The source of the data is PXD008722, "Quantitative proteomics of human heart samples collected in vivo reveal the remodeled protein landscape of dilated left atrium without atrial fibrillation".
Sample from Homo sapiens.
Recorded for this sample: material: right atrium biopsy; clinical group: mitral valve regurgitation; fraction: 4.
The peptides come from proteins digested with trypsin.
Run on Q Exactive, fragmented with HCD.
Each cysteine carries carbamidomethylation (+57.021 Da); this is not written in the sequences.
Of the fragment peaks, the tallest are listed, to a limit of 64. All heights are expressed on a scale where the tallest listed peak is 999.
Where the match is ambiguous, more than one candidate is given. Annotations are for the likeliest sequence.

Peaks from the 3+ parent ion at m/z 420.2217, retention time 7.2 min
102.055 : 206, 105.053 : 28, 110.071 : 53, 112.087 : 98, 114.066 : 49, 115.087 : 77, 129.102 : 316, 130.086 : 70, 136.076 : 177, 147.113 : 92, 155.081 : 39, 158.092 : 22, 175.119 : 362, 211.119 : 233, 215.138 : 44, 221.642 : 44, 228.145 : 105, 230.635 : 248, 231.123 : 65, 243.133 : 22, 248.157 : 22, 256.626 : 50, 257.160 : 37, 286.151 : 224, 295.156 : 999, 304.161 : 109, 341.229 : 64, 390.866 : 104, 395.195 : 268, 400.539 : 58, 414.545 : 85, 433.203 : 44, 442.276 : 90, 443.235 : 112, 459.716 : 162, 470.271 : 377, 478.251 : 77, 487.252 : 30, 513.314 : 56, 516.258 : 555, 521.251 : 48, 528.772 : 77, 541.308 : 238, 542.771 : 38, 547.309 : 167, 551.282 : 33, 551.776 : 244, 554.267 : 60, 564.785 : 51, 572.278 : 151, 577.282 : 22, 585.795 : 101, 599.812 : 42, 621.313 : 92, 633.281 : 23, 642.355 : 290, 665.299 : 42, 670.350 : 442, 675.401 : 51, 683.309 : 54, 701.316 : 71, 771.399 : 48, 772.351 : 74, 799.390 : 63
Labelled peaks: 175.119 y1 +R | 304.161 y2 +E | 230.635 y3++ +R | 295.156 y4++ +E | 395.195 y6++ +AE | 459.716 y7++ +E | 516.258 y8++ +L | 228.145 b2 +AR | 341.229 b3 +L | 470.271 b4 +E | 541.308 b5 +A | 670.350 b6 +E | 799.390 b7 +E | 478.251 b8++ +R | 542.771 b9++ +E | 158.092 y1-NH3 | 286.151 y2-H2O | 443.235 y3-NH3 | 572.278 y4-NH3 | 701.316 y5-NH3 | 772.351 y6-NH3 | 585.795 y9-NH3++ | 211.119 b2-NH3 | 442.276 a4 | 513.314 a5 | 642.355 a6 | 771.399 a7 | 414.545 p-NH3+++ | 215.138 internal LE-CO | 243.133 internal LE | 102.055 E immonium | 112.087 R-NH3 immonium
Peptide candidates:
#1 ARLEAEERER | firm, 99%
Modified residues: none
Chemical formula: C50H87N19O19
Monoisotopic mass: 1257.6426 Da
Mass error: +0.6 ppm
Explained intensity: 72%
Neutral mass: 1257.643 Da
Residues whose order the peaks leave open: A1-R2